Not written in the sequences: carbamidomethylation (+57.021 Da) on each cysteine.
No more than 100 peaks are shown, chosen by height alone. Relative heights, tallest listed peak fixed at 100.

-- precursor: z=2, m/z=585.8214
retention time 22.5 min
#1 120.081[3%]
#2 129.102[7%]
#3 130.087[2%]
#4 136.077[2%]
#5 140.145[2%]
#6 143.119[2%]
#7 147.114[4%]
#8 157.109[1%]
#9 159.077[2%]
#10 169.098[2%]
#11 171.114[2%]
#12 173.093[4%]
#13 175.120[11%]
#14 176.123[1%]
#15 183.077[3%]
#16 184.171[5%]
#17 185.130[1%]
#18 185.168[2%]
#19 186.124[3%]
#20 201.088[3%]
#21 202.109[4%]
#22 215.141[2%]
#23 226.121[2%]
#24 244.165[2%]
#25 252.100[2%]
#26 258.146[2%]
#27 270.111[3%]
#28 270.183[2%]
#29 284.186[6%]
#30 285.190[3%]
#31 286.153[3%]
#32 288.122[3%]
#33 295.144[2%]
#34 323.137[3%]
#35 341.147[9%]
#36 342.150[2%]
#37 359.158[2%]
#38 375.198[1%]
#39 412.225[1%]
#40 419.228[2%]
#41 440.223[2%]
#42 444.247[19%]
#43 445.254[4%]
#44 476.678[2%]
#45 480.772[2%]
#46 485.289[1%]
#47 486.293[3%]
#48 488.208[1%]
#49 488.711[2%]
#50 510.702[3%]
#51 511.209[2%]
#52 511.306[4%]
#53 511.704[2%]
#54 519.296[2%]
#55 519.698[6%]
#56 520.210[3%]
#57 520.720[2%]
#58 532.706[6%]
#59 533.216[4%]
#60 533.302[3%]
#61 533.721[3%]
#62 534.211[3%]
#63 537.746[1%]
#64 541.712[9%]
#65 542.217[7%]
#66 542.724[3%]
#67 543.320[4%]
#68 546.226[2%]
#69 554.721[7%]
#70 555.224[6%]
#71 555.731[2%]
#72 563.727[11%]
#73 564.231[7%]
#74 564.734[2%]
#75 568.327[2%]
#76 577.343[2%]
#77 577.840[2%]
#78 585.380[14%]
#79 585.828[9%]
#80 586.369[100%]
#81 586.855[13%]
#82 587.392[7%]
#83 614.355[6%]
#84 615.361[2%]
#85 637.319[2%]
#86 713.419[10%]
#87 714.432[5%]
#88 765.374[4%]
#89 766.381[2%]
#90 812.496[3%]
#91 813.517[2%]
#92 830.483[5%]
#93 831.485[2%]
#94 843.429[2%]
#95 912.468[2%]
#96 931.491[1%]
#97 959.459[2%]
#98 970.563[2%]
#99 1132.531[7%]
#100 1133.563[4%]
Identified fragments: y1 = 147.114; y4 = 444.247; y5 = 543.320; y6 = 614.355; y7 = 713.419; y8 = 812.496; y10 = 970.563; b2 = 201.088; b3 = 288.122; b4 = 359.158; y1-H2O = 129.102; y1-NH3 = 130.087; y2-H2O = 258.146; b2-H2O = 183.077; b3-H2O = 270.111; b4-H2O = 341.147; b5-H2O = 440.223; a2 = 173.093; p²⁺ = 585.828; int. AVV = 270.183; b4-H2O+i = 342.150; y4+i = 445.254; y6+i = 615.361
Best hit: EASAVVAVPAEK (99%)
Mods: none
Formula: C51H87N13O18
Monoisotopic mass: 1169.6292 Da
Mass error: -0.8 ppm
Matched intensity: 23%
Order not fixed by the main ion series: E1-A2, P9-E11

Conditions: Digestion of the proteins employed trypsin. Instrument and fragmentation method: LTQ Orbitrap Elite, HCD.